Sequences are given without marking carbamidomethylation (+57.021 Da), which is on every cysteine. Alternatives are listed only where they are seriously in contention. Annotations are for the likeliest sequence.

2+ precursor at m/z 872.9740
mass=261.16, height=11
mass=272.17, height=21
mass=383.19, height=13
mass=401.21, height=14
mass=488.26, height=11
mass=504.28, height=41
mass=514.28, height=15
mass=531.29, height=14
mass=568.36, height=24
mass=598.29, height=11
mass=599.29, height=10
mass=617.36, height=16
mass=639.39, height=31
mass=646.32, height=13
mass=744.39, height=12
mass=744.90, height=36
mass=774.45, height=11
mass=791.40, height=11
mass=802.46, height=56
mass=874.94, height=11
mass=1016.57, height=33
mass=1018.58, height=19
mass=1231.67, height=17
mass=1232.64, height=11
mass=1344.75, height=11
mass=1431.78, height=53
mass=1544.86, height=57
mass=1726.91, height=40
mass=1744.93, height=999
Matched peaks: 261.16: y2 | 504.28: y4 | 617.36: y5 | 1016.57: y9 | 1231.67: y11 | 1344.75: y12 | 1431.78: y13 | 1544.86: y14 | 401.21: b4 | 514.28: b5 | 383.19: b4-18 | 791.40: b15-17^2
Sequence: AEISISQSQLALDKNK
Est. probability: 99%
Formula: C74H129N21O27 | Monoisotopic mass: 1743.9367 Da | Error: -1.9 ppm | Source protein: Outer membrane protein TolC (SAMN05444388_104238, A0A1M5MND3) | Location: 308-323 | Species: Flavobacterium johnsoniae | Termini: one end was not made by the enzyme | Order not fixed by the main ion series: A1-E2, S6-Q7, S8-A11, D13-K14, N15-K16

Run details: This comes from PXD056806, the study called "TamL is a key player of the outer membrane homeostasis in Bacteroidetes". Species sampled: Flavobacterium johnsoniae. Sample conditions: medium: CYE medium. Peptides were produced with trypsin as the protease. The instrument used was timsTOF Pro.